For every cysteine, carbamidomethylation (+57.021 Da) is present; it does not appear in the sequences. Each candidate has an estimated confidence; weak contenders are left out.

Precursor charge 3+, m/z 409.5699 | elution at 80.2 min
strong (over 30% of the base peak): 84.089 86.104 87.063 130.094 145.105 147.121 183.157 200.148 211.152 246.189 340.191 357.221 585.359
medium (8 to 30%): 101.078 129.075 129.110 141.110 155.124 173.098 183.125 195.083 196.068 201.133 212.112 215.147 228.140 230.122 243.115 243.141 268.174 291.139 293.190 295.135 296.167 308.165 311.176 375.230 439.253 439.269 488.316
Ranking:
* NITAGANPIEVK (prob. 90%)
PTMs: none; Monoisotopic mass: 1225.6667 Da; Share of listed intensity explained: 10%; Bonds covered: 3 of 11; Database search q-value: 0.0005; Organism: Helicobacter pylori; Precursor neutral mass: 1225.688 Da
Fragment matches:
375.230 y3
488.316 y4
585.359 y5
311.176 b3-H2O

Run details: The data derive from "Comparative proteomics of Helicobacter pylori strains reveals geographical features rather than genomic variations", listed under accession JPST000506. The sample: organism: Helicobacter pylori. Proteolysis was carried out with trypsin.